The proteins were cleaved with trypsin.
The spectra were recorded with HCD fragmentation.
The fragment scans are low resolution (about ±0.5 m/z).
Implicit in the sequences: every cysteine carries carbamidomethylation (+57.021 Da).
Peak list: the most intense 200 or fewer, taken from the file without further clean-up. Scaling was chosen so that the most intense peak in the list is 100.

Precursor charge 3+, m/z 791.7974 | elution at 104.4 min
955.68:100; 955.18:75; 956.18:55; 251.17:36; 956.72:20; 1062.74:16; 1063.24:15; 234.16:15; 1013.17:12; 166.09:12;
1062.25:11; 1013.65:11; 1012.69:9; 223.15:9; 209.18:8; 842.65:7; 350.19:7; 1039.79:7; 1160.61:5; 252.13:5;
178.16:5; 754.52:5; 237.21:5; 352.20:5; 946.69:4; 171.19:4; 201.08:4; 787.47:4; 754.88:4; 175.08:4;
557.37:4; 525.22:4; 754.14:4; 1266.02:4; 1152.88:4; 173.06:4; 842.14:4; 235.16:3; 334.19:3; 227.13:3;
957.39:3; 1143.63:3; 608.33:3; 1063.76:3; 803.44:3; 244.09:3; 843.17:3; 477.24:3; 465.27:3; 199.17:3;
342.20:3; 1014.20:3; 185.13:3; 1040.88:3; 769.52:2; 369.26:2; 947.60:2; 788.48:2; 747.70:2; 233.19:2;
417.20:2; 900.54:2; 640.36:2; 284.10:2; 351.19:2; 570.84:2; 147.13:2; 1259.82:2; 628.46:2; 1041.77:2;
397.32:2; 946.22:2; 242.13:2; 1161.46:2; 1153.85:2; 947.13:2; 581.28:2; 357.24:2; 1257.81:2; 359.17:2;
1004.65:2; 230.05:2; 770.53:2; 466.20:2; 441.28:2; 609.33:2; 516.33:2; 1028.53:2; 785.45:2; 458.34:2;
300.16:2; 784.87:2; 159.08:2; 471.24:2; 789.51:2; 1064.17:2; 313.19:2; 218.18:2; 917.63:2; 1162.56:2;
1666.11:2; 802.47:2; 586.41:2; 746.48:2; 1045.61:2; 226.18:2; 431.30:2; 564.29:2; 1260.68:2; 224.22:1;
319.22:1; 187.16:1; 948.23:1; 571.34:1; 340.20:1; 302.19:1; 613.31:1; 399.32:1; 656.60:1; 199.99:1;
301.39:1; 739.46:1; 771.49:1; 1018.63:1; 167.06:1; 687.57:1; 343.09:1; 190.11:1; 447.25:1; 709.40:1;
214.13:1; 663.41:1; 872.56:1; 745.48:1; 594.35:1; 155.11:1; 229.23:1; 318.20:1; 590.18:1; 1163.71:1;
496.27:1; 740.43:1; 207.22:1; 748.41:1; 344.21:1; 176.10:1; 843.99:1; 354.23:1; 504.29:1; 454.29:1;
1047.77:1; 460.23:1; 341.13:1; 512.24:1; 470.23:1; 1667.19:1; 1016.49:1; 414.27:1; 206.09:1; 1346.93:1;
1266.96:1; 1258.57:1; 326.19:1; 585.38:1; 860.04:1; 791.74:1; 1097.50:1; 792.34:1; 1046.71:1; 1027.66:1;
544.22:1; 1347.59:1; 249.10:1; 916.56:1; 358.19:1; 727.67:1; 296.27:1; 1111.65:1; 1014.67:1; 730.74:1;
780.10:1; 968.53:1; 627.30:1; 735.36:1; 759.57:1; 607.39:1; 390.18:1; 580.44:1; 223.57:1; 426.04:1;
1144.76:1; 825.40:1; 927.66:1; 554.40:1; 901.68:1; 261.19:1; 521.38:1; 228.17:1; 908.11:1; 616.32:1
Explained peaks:
m/z 955.18: y17^2+
m/z 251.17: b2
m/z 234.16: b2-NH3
m/z 1062.25: y19^2+
m/z 1012.69: y18^2+
m/z 223.15: a2
m/z 350.19: b3
m/z 1039.79: y10
m/z 787.47: b7-H2O
m/z 175.08: y1
m/z 557.37: y5
m/z 1266.02: y12
m/z 1152.88: y11
m/z 842.14: y15^2+
m/z 465.27: b4
m/z 342.20: y3-NH3
m/z 1040.88: y10 iso1
m/z 769.52: y7
m/z 788.48: b7-H2O iso1
m/z 351.19: b3 iso1
m/z 1153.85: y11 iso1
m/z 1266.96: y12 iso1
Possible peptides:
1. LHVDPENFRLLGNVLVVVLAR, very high, 99%
Modified residues: none; Formula: C109H181N31O28; Error: +0.5 ppm; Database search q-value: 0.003; Neutral mass: 2372.370 Da; Order not shown by the fragments: L1-H2, P5-E6, N7-R9, G12-V14, L15-V16, V17-A20